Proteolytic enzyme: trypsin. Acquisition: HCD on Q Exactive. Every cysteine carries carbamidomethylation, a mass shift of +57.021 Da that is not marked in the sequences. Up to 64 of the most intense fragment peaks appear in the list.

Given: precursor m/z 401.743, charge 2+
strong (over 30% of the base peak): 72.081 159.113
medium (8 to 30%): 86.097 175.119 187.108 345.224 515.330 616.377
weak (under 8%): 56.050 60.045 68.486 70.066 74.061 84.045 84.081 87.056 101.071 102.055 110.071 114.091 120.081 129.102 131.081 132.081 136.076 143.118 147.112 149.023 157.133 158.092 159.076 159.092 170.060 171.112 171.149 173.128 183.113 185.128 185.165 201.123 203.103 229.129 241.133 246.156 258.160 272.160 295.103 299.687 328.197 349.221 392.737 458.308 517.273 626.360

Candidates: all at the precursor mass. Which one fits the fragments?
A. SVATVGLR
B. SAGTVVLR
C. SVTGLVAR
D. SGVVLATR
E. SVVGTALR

C, i.e. SVTGLVAR. b and y ions matched: 4 for A, 2 for B, 7 for C, 1 for D and 3 for E.

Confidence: firm
Peak annotations: a2+ (159.113), imm(V) (72.081), imm(L/I) (86.097), b2+ (187.108), y6+ (616.377), y1+ (175.119), y5+ (515.330), y3+ (345.224), imm(T) (74.061), a1+ (60.045), y4+ (458.308), internal-VT-CO (173.128), internal-TG (159.076), internal-VT (201.123), y2+ (246.156), internal-TGL (272.160), internal-TG-CO (131.081), y2-NH3+ (229.129), precursor-H2O++ (392.737), y1-NH3+ (158.092), y3-NH3+ (328.197), y7-H2O++ (349.221), internal-GL (171.112), y6-H2O++ (299.687), internal-GL-CO (143.118), internal-VT-H2O (183.113)